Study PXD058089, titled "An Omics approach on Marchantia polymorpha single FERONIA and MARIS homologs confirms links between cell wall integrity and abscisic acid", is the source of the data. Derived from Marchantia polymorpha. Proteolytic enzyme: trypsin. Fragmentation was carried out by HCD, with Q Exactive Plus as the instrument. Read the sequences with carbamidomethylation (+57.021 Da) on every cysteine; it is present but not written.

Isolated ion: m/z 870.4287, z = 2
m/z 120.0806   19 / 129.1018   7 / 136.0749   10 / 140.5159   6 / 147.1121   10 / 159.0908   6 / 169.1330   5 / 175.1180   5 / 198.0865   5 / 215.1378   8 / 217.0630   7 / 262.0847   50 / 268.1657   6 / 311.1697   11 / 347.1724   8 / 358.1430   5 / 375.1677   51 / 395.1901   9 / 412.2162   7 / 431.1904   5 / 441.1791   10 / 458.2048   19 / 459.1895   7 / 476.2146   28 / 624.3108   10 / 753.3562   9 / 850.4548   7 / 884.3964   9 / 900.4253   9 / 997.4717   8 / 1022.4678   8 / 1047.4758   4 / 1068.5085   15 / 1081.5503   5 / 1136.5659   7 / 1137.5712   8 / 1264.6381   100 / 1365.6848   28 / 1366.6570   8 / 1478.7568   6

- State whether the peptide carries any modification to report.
  Yes, oxidation on M1.

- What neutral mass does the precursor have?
  Take the m/z, subtract 1.00728, multiply what remains by 2, and you get 1738.843 Da.

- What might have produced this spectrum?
  M(ox)NLTPVALMEGMAFAK
Assignment confidence: confident, 99%

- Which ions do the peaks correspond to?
  120.0806 -> imm(F) | 129.1018 -> y1-H2O | 147.1121 -> y1 | 198.0865 -> b2-CH4SO | 215.1378 -> int(LT) | 262.0847 -> b2 | 268.1657 -> int(PVA) | 311.1697 -> b3-CH4SO | 347.1724 -> a3 | 358.1430 -> b3-NH3 | 375.1677 -> b3 | 412.2162 -> b4-CH4SO | 431.1904 -> int(LMEG) | 458.2048 -> b4-H2O | 459.1895 -> b4-NH3 | 476.2146 -> b4 | 624.3108 -> y6 | 753.3562 -> y7 | 884.3964 -> y8 | 997.4717 -> y9 | 1068.5085 -> y10 | 1264.6381 -> y12 | 1365.6848 -> y13 | 1478.7568 -> y14

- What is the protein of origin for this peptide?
  Glutathione reductase (AXG93_3818s1160, A0A176VGN7), residues 399 to 414; it is shared, with other genes numbering 1.

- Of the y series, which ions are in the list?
  y1, y6, y7, y8, y9, y10, y12, y13 and y14.

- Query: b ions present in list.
  b2, b3 and b4.